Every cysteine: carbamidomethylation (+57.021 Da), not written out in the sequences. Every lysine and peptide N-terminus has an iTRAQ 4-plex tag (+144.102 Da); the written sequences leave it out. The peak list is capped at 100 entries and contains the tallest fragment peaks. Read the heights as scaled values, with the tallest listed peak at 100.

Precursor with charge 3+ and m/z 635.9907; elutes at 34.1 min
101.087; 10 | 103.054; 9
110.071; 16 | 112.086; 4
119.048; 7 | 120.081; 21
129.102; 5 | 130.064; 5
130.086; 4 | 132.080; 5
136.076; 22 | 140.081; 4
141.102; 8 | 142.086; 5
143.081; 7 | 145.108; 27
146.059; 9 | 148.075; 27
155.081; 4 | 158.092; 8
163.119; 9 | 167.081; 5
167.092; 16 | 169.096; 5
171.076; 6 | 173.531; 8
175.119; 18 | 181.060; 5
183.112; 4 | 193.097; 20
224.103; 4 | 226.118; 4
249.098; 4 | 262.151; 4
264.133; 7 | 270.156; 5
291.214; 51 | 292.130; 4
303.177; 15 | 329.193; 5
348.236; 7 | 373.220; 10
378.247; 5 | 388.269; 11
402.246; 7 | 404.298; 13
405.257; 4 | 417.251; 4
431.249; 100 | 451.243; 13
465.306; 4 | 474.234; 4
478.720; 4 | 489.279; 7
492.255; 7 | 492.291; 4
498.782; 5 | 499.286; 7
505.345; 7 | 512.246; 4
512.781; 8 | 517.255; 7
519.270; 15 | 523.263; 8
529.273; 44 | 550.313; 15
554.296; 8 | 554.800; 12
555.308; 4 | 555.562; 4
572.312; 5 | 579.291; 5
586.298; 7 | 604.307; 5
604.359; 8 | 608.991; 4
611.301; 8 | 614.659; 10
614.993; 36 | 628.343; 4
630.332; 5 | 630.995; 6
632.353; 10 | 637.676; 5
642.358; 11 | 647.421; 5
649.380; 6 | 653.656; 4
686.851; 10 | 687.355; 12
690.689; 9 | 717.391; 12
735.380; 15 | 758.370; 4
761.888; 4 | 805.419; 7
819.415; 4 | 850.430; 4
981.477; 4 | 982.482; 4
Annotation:
- 175.119: y1 +R
- 329.193: y3 +GP
- 492.255: y4 +Y
- 579.291: y5 +S
- 735.380: y7 +VG
- 373.220: b2 +ID
- 431.249: b5++ +KTD
- 512.781: b6++ +Y
- 586.298: b7++ +M(ox)
- 158.092: y1-NH3
- 981.477: y9-CH4SO
- 758.370: y12-H2O++
- 614.659: p-CH4SO+++
- 489.279: int DKT
- 604.307: int DKTD
- 112.086: immonium R-NH3
- 136.076: immonium Y
- 145.108: intact tag
- 982.482: y9-CH4SO M+1
Peptide: IDKTDYM(ox)VGSYGPR - firm
Theoretical neutral mass: 1904.9546 Da
Precursor mass error: -2.3 ppm
Share of listed intensity explained: 27%
Backbone bonds with an ion: 8 of 13
Source protein: Rho GDP-dissociation inhibitor 1 (ARHGDIA, P52565)
Location: 139-152
Protein's organism: Homo sapiens

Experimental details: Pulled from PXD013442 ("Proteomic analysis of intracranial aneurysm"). Origin (species): Homo sapiens. Pooled tissue disrupted in liquid nitrogen, lysed in 0.5% SDS/100 mM TEAB, BCA assay; serum pooled and depleted with MARS-14 column; iTRAQ labelling; LC-MS/MS on LTQ Orbitrap. Sample details: material: brain vessel tissue; groups in itraq mix: control and three intracranial aneurysm subgroups (pooled). The digest was prepared with trypsin. Instrument: LTQ Orbitrap (fragmentation by HCD).